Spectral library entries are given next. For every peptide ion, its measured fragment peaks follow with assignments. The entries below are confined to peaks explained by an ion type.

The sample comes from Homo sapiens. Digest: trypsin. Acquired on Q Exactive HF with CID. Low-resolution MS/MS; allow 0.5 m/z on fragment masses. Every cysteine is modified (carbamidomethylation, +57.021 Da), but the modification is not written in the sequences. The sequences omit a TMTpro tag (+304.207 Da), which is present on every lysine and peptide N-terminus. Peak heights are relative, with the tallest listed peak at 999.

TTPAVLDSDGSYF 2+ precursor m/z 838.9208
{329.21, 203} [y2]
{406.30, 135} [b1]
{507.34, 446} [b2]
{588.18, 79} [y5]
{675.15, 999} [y6]
{756.43, 124} [b5-H2O]
{774.40, 900} [b5]
{775.29, 190} [b5 iso1]
{790.26, 523} [y7]
{791.30, 100} [y7 iso1]
{830.01, 404} [parent-H2O++]
{887.57, 996} [b6]
{888.58, 137} [b6 iso1]
{903.34, 430} [y8]
{904.32, 125} [y8 iso1]
{1089.54, 186} [b8]
{1170.56, 227} [y11]
{1171.44, 75} [y11 iso1]
{1204.62, 168} [b9]
{1271.55, 149} [y12]
{1330.67, 313} [b11-H2O]
{1331.65, 101} [b11-H2O iso1]
{1348.68, 385} [b11]
{1349.66, 140} [b11 iso1]
Match probability: 0.99